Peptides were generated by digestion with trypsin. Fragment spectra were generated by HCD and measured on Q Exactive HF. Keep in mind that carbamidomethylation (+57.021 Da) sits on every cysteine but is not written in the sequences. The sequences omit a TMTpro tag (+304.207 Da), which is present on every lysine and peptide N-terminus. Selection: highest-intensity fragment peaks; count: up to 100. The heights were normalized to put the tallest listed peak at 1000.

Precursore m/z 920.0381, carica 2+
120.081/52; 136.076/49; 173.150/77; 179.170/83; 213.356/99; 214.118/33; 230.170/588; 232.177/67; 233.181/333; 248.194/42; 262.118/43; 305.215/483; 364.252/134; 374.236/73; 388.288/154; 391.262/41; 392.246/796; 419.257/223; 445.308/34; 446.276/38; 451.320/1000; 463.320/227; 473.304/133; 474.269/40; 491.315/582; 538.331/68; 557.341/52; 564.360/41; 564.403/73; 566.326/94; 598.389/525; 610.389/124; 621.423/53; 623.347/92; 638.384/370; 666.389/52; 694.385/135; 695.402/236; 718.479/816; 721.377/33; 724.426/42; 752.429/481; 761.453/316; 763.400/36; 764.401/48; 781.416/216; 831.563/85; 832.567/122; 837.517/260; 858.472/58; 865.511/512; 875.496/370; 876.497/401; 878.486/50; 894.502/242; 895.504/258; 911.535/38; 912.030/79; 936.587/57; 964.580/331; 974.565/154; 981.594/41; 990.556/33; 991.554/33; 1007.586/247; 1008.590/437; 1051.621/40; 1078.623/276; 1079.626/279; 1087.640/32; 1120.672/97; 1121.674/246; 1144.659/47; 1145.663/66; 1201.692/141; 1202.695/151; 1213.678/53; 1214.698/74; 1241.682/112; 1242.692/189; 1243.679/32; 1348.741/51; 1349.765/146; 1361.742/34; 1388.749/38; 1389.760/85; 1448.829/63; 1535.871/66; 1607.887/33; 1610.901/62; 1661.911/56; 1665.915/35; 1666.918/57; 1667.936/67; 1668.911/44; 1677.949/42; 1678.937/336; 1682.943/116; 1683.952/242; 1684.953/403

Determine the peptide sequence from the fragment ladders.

Precursor (2+) at m/z 920.0381: neutral mass 1838.062 Da.

y ladder (C-terminus first), start = water + proton (19.018):
y1 451.320: +432.302 = K(+304.21)
y2 598.389: +147.069 = F
y3 761.453: +163.064 = Y
y4 875.496: +114.043 = N
y5 974.565: +99.069 = V
y6 1087.640: +113.075 = L/I
y7 1144.659: +57.019 = G
y8 1201.692: +57.033 = G
Subtracting the last y ion from MH+: 637.38 = unidentified residues

The b-ion series, read from the N-terminus, with a start of 1.007 (one proton):
b1 392.246: +391.239 = S with the terminal +304.21
b2 491.315: +99.069 = V
b3 638.384: +147.069 = F
b4 695.402: +57.018 = G
b5 752.429: +57.027 = G
b6 865.511: +113.082 = L/I
b7 964.580: +99.069 = V
b8 1078.623: +114.043 = N
b9 1241.682: +163.059 = Y
b10 1388.749: +147.067 = F
What remains between the final b ion and the whole peptide (MH+, less water)? 432.31 = K(+304.21)

Match: SVFGGLVNYFK, calculated mass 1838.059 Da. The masses do not tell L from I, so that choice is not read from the ladders.

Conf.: almost certain
Peaks accounted for: y1 (451.32), y2 (598.39), y3 (761.45), y4 (875.50), y5 (974.57), y6 (1087.64), y7 (1144.66), y8 (1201.69), b1 (392.25), b2 (491.32), b3 (638.38), b4 (695.40), b5 (752.43), b6 (865.51), b7 (964.58), b8 (1078.62), b9 (1241.68), b10 (1388.75), y4-NH3 (858.47), b2-H2O (473.30), a1 (364.25), a2 (463.32), a3 (610.39), a6 (837.52), a7 (936.59), internal-VN (214.12), internal-FGG (262.12), imm. F (120.08), imm. Y (136.08), cleaved tag (305.22), y4 isotope (876.50), b8 isotope (1079.63), y7 isotope (1145.66), y8 isotope (1202.70)